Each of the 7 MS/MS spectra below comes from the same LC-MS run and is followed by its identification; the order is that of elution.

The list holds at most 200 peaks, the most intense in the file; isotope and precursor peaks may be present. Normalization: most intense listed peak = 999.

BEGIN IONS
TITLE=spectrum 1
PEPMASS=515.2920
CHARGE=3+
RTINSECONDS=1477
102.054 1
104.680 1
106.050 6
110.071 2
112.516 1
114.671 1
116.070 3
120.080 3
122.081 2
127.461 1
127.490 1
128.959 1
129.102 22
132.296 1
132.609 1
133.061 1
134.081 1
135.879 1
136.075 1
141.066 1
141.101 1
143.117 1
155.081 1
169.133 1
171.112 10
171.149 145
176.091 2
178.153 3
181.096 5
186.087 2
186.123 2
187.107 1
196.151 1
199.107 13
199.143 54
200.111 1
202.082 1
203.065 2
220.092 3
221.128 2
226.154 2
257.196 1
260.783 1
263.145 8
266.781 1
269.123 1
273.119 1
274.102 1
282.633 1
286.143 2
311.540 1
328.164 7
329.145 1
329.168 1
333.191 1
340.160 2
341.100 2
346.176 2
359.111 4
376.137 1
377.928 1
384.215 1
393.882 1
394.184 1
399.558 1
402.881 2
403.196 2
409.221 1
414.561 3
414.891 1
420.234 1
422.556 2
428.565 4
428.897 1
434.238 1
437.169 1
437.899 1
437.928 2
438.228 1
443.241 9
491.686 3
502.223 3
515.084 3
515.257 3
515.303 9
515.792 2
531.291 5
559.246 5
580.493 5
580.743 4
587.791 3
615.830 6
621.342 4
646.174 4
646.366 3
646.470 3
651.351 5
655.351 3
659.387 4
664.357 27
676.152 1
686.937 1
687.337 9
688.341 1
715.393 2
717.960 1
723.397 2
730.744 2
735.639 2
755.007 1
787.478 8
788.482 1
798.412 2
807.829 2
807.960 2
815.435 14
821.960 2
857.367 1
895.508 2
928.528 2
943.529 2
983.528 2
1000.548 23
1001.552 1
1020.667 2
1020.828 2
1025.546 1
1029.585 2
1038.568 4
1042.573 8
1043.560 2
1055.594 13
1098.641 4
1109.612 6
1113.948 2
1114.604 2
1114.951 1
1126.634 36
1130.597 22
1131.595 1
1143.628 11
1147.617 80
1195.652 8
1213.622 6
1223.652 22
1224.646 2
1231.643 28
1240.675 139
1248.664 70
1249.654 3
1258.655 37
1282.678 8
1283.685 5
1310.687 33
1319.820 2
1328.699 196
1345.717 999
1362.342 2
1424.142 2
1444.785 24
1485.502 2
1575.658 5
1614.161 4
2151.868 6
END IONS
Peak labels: 106.050: y1 +S, 220.092: y2 +N, 502.223: y5 +PNA, 559.246: y6 +G, 687.337: y7 +K, 815.435: y8 +K, 943.529: y9 +K, 1000.548: y10 +G, 1147.617: y11 +F, 1248.664: y12 +T, 1345.717: y13 +P, 1444.785: y14 +V, 199.143: b2 +VV, 202.082: y2-H2O, 203.065: y2-NH3, 273.119: y3-H2O, 274.102: y3-NH3, 798.412: y8-NH3, 983.528: y10-NH3, 1130.597: y11-NH3, 1231.643: y12-NH3, 615.830: y12-H2O 2+, 1328.699: y13-NH3, 664.357: y13-H2O 2+, 171.149: a2, 155.081: int. GP, 171.112: int. PT-CO, 181.096: int. PT-H2O, 186.087: int. NA, 186.123: int. GK, 199.107: int. PT, 257.196: int. KK, 269.123: int. GPN, 328.164: int. PTF-H2O, 333.191: int. FGK, 340.160: int. GPNA, 346.176: int. PTF, 403.196: int. PTFG, 434.238: int. TFGK, 531.291: int. PTFGK, 659.387: int. PTFGKK, 120.080: Imm-F, 200.111: int. PT iso1, 329.168: int. PTF-H2O iso1, 688.341: y7 iso1, 1001.552: y10 iso1, 1131.595: y11-NH3 iso1
Sequence: VVPTFGKKKGPNANS (90%)
Modifications: none
Bonds covered: 12 of 14

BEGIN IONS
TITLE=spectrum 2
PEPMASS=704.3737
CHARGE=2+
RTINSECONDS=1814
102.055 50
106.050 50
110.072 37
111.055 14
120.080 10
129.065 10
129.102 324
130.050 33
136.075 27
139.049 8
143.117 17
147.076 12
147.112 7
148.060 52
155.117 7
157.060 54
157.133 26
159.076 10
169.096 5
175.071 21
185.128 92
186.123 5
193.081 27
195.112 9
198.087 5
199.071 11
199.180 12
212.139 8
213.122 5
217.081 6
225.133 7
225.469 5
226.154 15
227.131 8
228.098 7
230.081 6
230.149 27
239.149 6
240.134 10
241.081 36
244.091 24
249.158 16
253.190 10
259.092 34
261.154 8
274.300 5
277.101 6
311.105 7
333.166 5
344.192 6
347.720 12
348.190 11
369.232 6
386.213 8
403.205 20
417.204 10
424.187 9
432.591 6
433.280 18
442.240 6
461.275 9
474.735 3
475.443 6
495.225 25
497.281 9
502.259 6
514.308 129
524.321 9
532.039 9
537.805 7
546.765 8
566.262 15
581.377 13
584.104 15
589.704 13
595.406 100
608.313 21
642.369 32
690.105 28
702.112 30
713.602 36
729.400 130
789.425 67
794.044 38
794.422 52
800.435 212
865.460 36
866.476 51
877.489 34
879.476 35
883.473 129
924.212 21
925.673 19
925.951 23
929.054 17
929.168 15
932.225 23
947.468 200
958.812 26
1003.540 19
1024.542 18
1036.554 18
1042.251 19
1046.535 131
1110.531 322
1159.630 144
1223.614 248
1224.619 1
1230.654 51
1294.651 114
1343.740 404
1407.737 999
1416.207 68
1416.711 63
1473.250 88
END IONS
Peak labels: 147.112: y1 +K, 261.154: y2 +N, 514.308: y4 +PR, 642.369: y5 +Q, 729.400: y6 +S, 800.435: y7 +A, 947.468: y8 +M(+15.99), 1110.531: y9 +Y, 1223.614: y10 +L, 1294.651: y11 +A, 185.128: b2 +IA, 461.275: b4 +LY, 608.313: b5 +M(+15.99), 129.102: y1-H2O, 497.281: y4-NH3, 883.473: y8-CH4SO, 1046.535: y9-CH4SO, 546.765: y9-H2O 2+, 1230.654: y11-CH4SO, 157.133: a2, 433.280: a4, 1407.737: parent, 348.190: int. ALY, 424.187: int. LYM(+15.99), 495.225: int. ALYM(+15.99), 136.075: Imm-Y, 1224.619: y10 iso1
Sequence: IALYM(+15.99)ASQPRNK (99%)
Modifications: oxidation on M5
Bonds covered: 10 of 11

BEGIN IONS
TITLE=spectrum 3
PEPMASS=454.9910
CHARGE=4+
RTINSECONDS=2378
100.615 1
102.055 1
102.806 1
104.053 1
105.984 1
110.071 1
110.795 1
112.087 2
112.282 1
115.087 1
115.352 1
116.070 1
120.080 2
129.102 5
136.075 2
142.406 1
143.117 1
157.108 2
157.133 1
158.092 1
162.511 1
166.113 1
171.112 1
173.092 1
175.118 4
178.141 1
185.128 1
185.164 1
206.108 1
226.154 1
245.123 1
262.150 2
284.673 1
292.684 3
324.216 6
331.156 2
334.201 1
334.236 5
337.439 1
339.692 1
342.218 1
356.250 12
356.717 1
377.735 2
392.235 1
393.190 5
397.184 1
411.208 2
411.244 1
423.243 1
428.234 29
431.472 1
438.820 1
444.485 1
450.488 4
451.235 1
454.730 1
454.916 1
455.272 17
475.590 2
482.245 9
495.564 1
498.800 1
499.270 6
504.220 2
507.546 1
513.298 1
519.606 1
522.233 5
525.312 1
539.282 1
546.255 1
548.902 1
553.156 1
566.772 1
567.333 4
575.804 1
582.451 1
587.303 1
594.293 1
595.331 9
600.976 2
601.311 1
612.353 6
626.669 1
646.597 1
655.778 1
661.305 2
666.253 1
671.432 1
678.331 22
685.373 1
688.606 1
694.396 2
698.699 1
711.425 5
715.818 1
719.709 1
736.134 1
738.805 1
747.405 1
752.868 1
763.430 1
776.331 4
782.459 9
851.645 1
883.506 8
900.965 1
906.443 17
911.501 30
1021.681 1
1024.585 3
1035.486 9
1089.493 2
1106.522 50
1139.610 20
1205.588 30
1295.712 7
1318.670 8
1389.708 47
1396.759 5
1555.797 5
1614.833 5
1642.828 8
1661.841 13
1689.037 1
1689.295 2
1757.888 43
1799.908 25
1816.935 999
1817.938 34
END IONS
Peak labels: 175.118: y1 +R, 262.150: y2 +S, 393.190: y3 +M, 522.233: y4 +E, 678.331: y5 +R, 397.184: y6 2+ +D, 906.443: y7 +L, 1035.486: y8 +E, 1106.522: y9 +A, 1205.588: y10 +V, 1318.670: y11 +I, 1389.708: y12 +A, 752.868: y13 2+ +D, 157.108: b2 2+ +RR, 428.234: b3 +D, 499.270: b4 +A, 612.353: b5 +I, 711.425: b6 +V, 782.459: b7 +A, 911.501: b8 +E, 1024.585: b9 +L, 1139.610: b10 +D, 1295.712: b11 +R, 475.590: b12 3+ +E, 1555.797: b13 +M, 1642.828: b14 +S, 158.092: y1-NH3, 245.123: y2-NH3, 504.220: y4-H2O, 661.305: y5-NH3, 331.156: y5-NH3 2+, 776.331: y6-NH3, 1089.493: y9-NH3, 594.293: y10-H2O 2+, 411.208: b3-NH3, 206.108: b3-NH3 2+, 482.245: b4-NH3, 595.331: b5-NH3, 694.396: b6-NH3, 883.506: a8, 1614.833: a14, 450.488: parent-H2O 4+, 1816.935: parent, 102.055: Imm-E, 104.053: Imm-M, 112.087: Imm-R-NH3, 1817.938: parent iso1
Sequence: RRDAIVAELDREMSR (90%)
Modifications: none
Bonds covered: 13 of 14

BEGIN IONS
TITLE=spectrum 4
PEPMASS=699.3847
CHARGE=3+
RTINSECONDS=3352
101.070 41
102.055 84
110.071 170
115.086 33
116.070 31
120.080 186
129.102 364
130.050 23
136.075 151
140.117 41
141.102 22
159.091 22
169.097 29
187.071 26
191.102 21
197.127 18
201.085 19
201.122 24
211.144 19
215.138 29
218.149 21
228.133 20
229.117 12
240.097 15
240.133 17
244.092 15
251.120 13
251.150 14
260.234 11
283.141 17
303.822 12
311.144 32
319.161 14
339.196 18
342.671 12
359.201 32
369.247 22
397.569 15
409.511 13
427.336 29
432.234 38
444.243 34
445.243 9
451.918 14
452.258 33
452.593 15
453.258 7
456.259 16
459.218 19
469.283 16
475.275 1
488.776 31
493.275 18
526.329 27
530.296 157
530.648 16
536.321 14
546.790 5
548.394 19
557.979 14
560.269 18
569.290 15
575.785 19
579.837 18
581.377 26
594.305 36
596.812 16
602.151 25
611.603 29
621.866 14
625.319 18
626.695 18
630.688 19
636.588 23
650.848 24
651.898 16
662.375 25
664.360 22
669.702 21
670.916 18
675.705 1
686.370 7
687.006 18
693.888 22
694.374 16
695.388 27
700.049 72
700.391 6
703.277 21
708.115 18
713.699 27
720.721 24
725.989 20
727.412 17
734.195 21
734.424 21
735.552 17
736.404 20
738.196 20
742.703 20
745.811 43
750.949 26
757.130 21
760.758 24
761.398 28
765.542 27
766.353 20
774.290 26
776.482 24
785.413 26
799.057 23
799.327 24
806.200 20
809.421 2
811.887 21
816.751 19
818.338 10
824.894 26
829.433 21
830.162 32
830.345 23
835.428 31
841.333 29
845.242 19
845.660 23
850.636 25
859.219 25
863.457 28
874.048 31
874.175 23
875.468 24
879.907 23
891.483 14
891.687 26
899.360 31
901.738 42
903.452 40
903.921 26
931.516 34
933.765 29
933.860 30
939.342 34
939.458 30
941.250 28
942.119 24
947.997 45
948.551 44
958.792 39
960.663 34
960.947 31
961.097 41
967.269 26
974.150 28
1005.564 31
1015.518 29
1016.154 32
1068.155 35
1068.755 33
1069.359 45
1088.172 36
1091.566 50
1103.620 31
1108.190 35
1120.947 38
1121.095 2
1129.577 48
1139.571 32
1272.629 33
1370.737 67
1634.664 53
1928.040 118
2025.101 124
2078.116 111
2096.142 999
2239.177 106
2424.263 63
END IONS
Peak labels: 191.102: y2 +TA, 1005.564: y9, 1370.737: y12 +HID, 1928.040: y16, 2025.101: y17 +P, 675.705: y17 3+, 169.097: b2 +AP, 863.457: b7, 432.234: b7 2+, 488.776: b8 2+ +I, 1091.566: b9 +D, 596.812: b10 2+ +T, 444.243: y8-NH3 2+, 141.102: a2, 228.133: a3, 2096.142: parent, 110.071: Imm-H, 159.091: Imm-W
Sequence: APSKRWHIDTIMRVLTTA (90%)
Modifications: none
Bonds covered: 8 of 17

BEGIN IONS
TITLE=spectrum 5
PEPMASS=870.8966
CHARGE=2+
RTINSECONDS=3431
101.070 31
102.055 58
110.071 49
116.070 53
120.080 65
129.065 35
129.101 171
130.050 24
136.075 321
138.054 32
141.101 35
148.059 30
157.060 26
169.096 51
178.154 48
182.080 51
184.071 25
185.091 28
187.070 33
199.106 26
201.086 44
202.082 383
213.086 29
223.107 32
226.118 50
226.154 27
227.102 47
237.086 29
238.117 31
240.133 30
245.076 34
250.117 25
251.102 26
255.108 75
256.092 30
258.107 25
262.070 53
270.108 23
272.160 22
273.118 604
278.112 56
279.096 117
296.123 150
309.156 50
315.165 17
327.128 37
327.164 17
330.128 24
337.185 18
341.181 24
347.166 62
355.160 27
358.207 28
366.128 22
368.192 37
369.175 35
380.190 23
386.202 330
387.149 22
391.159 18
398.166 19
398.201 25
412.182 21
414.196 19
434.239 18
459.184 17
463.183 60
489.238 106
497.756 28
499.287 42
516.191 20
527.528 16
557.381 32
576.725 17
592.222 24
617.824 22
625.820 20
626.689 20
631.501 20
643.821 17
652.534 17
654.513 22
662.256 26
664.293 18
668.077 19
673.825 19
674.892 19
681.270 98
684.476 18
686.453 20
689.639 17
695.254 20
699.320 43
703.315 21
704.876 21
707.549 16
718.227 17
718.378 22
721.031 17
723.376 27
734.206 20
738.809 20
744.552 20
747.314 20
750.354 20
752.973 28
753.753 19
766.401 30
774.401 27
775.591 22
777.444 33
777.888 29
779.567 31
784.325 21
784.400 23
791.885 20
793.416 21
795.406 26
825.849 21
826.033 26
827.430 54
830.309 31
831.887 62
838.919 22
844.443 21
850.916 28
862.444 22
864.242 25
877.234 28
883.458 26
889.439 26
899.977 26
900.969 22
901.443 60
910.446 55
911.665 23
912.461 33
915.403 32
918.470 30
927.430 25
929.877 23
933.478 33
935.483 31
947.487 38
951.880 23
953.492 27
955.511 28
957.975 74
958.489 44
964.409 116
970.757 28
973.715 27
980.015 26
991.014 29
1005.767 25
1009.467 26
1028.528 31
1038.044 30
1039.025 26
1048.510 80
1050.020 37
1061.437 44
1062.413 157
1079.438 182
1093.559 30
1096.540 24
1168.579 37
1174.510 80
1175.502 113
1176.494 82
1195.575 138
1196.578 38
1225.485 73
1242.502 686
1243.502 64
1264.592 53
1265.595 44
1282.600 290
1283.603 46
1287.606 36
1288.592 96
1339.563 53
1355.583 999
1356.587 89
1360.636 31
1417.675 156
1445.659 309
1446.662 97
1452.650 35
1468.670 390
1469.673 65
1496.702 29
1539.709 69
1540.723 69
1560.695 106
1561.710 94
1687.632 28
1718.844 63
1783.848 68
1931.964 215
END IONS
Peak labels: 182.080: y1 +Y, 296.123: y2 +N, 459.184: y3 +Y, 964.409: y7, 1079.438: y8 +D, 1242.502: y9 +Y, 1355.583: y10 +I, 1468.670: y11 +I, 1539.709: y12 +A, 202.082: b2 +NS, 273.118: b3 +A, 386.202: b4 +I, 499.287: b5 +I, 933.478: b8 +YDR, 1048.510: b9 +D, 1195.575: b10 +F, 1282.600: b11 +S, 1445.659: b12 +Y, 278.112: y2-H2O, 279.096: y2-NH3, 1061.437: y8-H2O, 1062.413: y8-NH3, 1225.485: y9-NH3, 184.071: b2-H2O, 255.108: b3-H2O, 256.092: b3-NH3, 368.192: b4-H2O, 369.175: b4-NH3, 1264.592: b11-H2O, 358.207: a4, 1417.675: a12, 223.107: int. SY-CO, 251.102: int. SY, 272.160: int. SAI, 398.166: int. FSY, 120.080: Imm-F, 136.075: Imm-Y, 1196.578: b10 iso1, 1243.502: y9 iso1, 1265.595: b11-H2O iso1, 1283.603: b11 iso1, 1356.587: y10 iso1, 1446.662: b12 iso1, 1469.673: y11 iso1, 1540.723: y12 iso1
Sequence: NSAIIYDRDFSYNY (99%)
Modifications: none
Bonds covered: 12 of 13

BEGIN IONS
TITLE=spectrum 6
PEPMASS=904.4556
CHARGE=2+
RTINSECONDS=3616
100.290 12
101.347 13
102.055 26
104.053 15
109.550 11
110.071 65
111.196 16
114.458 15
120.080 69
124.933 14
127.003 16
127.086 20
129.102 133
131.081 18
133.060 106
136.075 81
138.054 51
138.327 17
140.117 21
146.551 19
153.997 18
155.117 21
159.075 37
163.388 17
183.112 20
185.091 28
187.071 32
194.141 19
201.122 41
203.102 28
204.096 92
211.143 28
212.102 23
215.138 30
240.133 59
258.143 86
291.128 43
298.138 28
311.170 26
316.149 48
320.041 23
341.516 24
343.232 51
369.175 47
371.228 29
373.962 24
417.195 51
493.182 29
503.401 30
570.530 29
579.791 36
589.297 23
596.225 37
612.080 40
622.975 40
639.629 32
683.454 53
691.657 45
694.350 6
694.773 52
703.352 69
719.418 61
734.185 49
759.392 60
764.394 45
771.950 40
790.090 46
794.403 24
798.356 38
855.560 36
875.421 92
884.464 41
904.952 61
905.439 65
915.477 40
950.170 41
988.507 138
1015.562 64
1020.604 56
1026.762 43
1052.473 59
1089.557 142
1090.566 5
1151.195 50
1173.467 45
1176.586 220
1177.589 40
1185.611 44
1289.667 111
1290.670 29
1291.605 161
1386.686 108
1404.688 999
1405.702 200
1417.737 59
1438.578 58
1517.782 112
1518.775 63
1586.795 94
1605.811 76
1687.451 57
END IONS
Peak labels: 133.060: y1 +N, 204.096: y2 +A, 291.128: y3 +S, 211.143: b2 +LP, 875.421: b7, 988.507: b8 +I, 1089.557: b9 +T, 1176.586: b10 +S, 1289.667: b11 +L, 1404.688: b12 +D, 1517.782: b13 +L, 759.392: b13 2+, 187.071: y2-NH3, 915.477: y9-H2O, 694.350: b6-H2O, 579.791: b10-H2O 2+, 1386.686: b12-H2O, 1586.795: b14-H2O, 794.403: b14-NH3 2+, 131.081: int. SA-CO, 159.075: int. SA, 183.112: int. SL-H2O, 185.091: int. PS, 201.122: int. SL, 215.138: int. IT, 298.138: int. SLD-H2O, 316.149: int. SLD, 417.195: int. TSLD, 102.055: Imm-E, 136.075: Imm-Y, 1090.566: b9 iso1, 1177.589: b10 iso1, 1290.670: b11 iso1, 1405.702: b12 iso1, 1518.775: b13 iso1
Sequence: LPSEREYITSLDLSAN (99%)
Modifications: none
Bonds covered: 10 of 15

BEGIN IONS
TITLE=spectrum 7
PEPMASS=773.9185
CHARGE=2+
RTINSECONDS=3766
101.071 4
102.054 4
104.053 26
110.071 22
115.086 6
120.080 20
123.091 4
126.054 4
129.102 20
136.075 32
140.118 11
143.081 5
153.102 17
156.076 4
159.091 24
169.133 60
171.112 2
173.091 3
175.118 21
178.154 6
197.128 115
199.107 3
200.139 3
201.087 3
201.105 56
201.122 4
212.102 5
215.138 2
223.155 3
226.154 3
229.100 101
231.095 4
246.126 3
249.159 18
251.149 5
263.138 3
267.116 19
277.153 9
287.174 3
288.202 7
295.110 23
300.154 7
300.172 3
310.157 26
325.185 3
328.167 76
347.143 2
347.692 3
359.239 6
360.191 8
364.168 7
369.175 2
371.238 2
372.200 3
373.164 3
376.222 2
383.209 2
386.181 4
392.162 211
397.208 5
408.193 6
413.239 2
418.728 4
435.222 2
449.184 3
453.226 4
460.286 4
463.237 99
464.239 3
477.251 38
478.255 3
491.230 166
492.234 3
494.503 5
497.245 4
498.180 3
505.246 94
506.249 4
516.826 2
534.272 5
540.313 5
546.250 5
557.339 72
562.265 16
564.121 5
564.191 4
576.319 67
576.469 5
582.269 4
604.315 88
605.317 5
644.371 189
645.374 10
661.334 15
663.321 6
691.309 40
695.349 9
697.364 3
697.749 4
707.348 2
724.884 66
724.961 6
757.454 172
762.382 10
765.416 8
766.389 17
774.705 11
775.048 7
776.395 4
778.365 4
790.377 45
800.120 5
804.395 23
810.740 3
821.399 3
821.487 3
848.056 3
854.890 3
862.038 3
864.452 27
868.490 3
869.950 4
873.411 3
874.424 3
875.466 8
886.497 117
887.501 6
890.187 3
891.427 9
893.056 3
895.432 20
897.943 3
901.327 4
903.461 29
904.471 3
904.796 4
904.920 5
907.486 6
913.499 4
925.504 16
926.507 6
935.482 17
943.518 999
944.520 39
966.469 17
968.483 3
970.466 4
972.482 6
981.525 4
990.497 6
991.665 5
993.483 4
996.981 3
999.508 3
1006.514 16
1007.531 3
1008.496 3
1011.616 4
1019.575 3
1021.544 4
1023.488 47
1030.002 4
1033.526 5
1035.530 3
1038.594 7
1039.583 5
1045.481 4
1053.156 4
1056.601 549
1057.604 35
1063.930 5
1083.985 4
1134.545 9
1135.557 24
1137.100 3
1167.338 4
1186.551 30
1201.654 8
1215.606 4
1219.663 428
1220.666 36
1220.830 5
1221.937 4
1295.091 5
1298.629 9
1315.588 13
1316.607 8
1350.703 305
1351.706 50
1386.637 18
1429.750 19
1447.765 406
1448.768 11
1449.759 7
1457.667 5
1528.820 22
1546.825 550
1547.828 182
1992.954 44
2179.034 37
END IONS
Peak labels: 175.118: y1 +R, 288.202: y2 +L, 359.239: y3 +A, 460.286: y4 +T, 557.339: y5 +P, 644.371: y6 +S, 757.454: y7 +I, 886.497: y8 +E, 943.518: y9 +G, 1056.601: y10 +I, 1219.663: y11 +Y, 1350.703: y12 +M, 1447.765: y13 +P, 197.128: b2 +VP, 328.167: b3 +M, 491.230: b4 +Y, 604.315: b5 +I, 661.334: b6 +G, 790.377: b7 +E, 903.461: b8 +I, 990.497: b9 +S, 540.313: y5-NH3, 868.490: y8-H2O, 925.504: y9-H2O, 1038.594: y10-H2O, 1039.583: y10-NH3, 1201.654: y11-H2O, 1429.750: y13-H2O, 310.157: b3-H2O, 972.482: b9-H2O, 169.133: a2, 300.172: a3, 463.237: a4, 576.319: a5, 762.382: a7, 875.466: a8, 1546.825: parent, 171.112: int. IG, 173.091: int. TA, 199.107: int. PT, 201.105: int. PM-CO, 201.122: int. IS, 229.100: int. PM, 249.159: int. YI-CO, 267.116: int. MY-CO, 277.153: int. YI, 295.110: int. MY, 300.154: int. IGE, 392.162: int. PMY, 408.193: int. MYI, 413.239: int. IGEI, 505.246: int. PMYI, 562.265: int. PMYIG, 691.309: int. PMYIGE, 102.054: Imm-E, 104.053: Imm-M, 136.075: Imm-Y, 464.239: a4 iso1, 492.234: b4 iso1, 506.249: int. PMYI iso1, 605.317: b5 iso1, 645.374: y6 iso1, 887.501: y8 iso1, 904.471: b8 iso1, 926.507: y9-H2O iso1, 944.520: y9 iso1, 1057.604: y10 iso1, 1220.666: y11 iso1, 1351.706: y12 iso1, 1448.768: y13 iso1, 1547.828: parent iso1
Sequence: VPMYIGEISPTALR (99%)
Modifications: none
Bonds covered: 13 of 13

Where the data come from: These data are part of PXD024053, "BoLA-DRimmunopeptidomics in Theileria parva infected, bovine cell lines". Sample species: Bos taurus. These peptides were analyzed without prior protease digestion.